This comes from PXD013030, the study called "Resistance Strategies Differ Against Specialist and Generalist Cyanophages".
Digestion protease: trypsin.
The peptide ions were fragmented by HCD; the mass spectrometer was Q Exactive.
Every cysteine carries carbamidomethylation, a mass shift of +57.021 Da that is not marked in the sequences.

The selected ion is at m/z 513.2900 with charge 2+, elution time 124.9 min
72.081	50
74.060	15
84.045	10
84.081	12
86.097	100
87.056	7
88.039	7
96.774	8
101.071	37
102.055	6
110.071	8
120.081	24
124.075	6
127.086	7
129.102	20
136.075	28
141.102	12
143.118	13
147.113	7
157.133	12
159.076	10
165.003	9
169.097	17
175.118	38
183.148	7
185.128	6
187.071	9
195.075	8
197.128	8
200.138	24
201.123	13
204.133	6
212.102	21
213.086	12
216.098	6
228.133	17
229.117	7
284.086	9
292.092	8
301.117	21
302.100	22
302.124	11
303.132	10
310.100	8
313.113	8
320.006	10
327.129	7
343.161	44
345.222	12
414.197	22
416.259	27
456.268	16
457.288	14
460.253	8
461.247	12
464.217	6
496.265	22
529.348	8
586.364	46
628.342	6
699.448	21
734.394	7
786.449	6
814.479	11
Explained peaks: y1 175.12, y3 345.22, y4 416.26, y5 529.35, y6 586.36, y7 699.45, y8 814.48, y9++ 456.27, b2 212.10, b3 327.13, b2-NH3 195.08, b3-NH3 310.10, a1 87.06, imm(V) 72.08, imm(L/I) 86.10, imm(D) 88.04
What it could be:
* NPDLGIAAVR: firm, 99%
Mods: none | Chemical formula: C44H76N14O14 | Precursor mass error: -1.1 ppm | Share of listed intensity explained: 38% | Cleavages seen: 8 of 9 | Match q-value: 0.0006